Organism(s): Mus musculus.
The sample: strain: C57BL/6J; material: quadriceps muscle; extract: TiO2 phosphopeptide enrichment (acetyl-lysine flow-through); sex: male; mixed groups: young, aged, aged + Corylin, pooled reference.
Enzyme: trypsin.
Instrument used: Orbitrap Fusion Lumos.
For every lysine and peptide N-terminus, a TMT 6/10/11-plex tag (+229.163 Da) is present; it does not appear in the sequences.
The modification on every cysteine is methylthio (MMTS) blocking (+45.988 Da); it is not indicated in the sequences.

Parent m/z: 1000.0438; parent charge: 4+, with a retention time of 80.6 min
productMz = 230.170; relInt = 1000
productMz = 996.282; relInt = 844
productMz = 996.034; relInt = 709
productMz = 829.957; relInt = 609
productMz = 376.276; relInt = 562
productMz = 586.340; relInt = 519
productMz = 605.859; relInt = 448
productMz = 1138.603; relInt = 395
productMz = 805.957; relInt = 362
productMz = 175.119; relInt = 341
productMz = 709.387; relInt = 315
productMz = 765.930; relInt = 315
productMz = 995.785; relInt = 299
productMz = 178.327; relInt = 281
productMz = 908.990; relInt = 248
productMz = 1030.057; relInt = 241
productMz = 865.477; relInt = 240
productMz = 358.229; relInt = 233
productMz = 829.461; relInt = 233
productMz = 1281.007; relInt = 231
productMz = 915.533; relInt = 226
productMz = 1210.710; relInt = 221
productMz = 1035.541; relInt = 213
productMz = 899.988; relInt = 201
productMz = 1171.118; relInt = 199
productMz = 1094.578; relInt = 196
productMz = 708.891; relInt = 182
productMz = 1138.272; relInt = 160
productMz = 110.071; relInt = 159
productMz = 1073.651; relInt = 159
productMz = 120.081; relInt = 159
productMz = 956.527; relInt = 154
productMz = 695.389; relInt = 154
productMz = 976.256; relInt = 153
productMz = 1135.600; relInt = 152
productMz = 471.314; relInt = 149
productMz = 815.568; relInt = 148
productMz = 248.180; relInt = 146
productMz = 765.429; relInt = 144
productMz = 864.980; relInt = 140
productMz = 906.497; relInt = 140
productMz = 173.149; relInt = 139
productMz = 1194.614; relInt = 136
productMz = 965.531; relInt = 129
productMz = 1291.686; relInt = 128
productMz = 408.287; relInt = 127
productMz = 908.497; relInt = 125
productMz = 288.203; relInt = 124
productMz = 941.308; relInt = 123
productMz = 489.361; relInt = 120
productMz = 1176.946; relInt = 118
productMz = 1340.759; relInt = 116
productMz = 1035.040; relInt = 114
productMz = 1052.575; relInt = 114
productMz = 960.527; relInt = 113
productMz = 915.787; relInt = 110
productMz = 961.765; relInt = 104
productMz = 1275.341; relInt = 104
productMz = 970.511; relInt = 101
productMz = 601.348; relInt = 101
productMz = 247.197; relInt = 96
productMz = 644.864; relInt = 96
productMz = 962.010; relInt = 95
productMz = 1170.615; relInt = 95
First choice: QIDQEKSELQASLEEAEASLEHEEGKILR
Probability: 99%
Modified residues: only the fixed ones
Elemental formula: C163[13C]12H289N42[15N]3O60
Calculated monoisotopic mass: 3996.1260 Da
Cleavages seen: 16 of 28
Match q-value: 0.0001
Protein match: Myosin-4 (Myh4, Q5SX39)
Residues: 1536-1564
Order not shown by the fragments: Q4-E8, E15-E17, A18-E21, G25-I27
Marked peaks: 110.071: H immonium, 175.119: y1, 230.170: intact tag, 288.203: y2, 358.229: b1, 408.287: y5++, 471.314: b2, 586.340: b3, 605.859: y8++, 708.891: b8++, 765.429: b9++, 805.957: y12++, 815.568: y5, 829.461: b10++, 864.980: b11++, 865.477: b11++ iso1, 899.988: b12-NH3++, 908.497: b12++, 908.990: b12++ iso1, 956.527: b13-NH3++, 962.010: y15-NH3++, 970.511: y15++, 995.785: parent-NH3++++, 996.034: parent-NH3++++ iso1, 996.282: parent-NH3++++ iso2, 1035.040: y16++, 1035.541: y16++ iso1, 1073.651: y7, 1170.615: y19++, 1171.118: y19++ iso1, 1210.710: y8